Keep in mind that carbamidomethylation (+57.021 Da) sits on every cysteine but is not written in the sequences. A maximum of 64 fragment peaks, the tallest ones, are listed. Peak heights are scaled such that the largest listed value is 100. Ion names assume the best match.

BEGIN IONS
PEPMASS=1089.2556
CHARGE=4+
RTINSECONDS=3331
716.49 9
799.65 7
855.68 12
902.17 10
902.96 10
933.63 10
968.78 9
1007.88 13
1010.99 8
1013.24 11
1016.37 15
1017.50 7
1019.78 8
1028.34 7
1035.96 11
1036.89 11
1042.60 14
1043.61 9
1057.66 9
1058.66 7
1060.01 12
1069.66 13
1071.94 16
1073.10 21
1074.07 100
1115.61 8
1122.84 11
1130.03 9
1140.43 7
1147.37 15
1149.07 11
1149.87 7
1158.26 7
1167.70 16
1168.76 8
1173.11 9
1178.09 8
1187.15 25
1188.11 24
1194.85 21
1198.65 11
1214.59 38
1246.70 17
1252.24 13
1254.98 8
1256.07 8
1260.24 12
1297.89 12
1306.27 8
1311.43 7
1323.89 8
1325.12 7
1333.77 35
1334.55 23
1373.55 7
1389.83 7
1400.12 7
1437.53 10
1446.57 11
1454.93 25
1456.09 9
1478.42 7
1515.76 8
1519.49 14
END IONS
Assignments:
1115.61 → y10
1122.84 → y19^2
1437.53 → b13
1478.42 → b25^2
Putative peptide: GCTM[Oxidation]LHPGYGFLSENALFVEM[Oxidation]CRDHGINFIGPNPDSIR (confidence 85%); else none of these (confidence 15%)
Molecular formula: C189H285N53O58S4 | Theoretical neutral mass: 4352.9864 Da | Error: +1.6 ppm | Cleavages seen: 4 of 37 | Measured neutral mass: 4352.993 Da

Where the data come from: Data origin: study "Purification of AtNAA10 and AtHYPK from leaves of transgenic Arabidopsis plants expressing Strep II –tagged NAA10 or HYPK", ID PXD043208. Sample origin: Arabidopsis thaliana. Experimental condition: material: leaf; time: 6 weeks after germination; medium: soil, short-day; extract: Strep-Tactin XT affinity pull-down eluate. enzyme=trypsin. Spectra were acquired by CID fragmentation; the instrument was Q Exactive HF. Fragment m/z values are accurate only to about 0.5.